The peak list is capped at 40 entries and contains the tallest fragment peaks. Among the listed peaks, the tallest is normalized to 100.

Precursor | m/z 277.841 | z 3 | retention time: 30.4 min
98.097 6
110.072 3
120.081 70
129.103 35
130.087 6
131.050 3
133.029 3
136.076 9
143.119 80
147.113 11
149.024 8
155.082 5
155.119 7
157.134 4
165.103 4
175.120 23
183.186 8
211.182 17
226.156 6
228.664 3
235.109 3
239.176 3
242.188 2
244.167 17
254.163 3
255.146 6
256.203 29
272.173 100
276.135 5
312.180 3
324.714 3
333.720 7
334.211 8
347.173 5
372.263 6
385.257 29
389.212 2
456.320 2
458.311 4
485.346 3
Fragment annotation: 147.113 y1 +K; 244.167 y2 +P; 372.263 y3 +K; 485.346 y4 +L; 276.135 b2 +FQ; 347.173 b3 +A; 129.103 y1-H2O; 130.087 y1-NH3; 226.156 y2-H2O; 334.211 y6-NH3 2+; 120.081 F immonium
Assignment: FQALKPK
ID confidence: very high
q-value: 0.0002
Protein: EH domain-containing protein 1 (EHD1, Q9H4M9)
Protein positions: 371-377
Measured neutral mass: 830.501 Da

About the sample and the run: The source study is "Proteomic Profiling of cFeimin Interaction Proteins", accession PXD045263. Biological source: Homo sapiens. The sample: strain: HSkMC; material: skeletal muscle cells; genotype: overexpression of Flag-tagged cFeimin; treatment: adenoviral infection; bait Flag-cFeimin; time: 48 h differentiation; extract: anti-Flag (DYKDDDK) agarose pull-down; fraction: gel region 50-75 kDa. The sample was digested using trypsin. The peptide ions were fragmented by HCD; the mass spectrometer was Orbitrap Fusion.